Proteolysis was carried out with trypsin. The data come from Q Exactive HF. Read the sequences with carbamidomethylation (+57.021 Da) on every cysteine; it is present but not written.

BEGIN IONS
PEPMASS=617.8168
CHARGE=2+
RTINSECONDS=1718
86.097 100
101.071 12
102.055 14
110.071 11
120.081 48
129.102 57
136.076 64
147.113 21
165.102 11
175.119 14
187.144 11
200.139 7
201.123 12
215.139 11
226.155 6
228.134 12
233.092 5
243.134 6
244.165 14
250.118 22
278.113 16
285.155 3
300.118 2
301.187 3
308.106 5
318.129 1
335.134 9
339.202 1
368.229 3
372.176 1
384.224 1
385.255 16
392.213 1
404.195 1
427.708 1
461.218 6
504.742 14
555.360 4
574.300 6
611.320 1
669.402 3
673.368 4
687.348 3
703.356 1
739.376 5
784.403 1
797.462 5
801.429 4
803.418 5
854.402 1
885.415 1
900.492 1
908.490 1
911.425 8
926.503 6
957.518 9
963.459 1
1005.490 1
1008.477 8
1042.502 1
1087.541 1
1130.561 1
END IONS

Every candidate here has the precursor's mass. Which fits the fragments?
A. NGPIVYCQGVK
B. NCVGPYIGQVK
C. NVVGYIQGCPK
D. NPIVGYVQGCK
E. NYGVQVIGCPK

E, sequence NYGVQVIGCPK.

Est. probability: 99%
Labelled peaks:
  86.097 imm. L/I
  101.071 imm. Q
  129.102 y1-H2O
  136.076 imm. Y
  147.113 y1
  200.139 internal VQ-CO
  226.155 y2-H2O
  228.134 internal VQ
  244.165 y2
  250.118 a2
  278.113 b2
  285.155 internal GVQ
  335.134 b3
  384.224 internal GVQV
  404.195 y3
  461.218 y4
  574.300 y5
  673.368 y6
  784.403 y7-NH3
  801.429 y7
  900.492 y8
  957.518 y9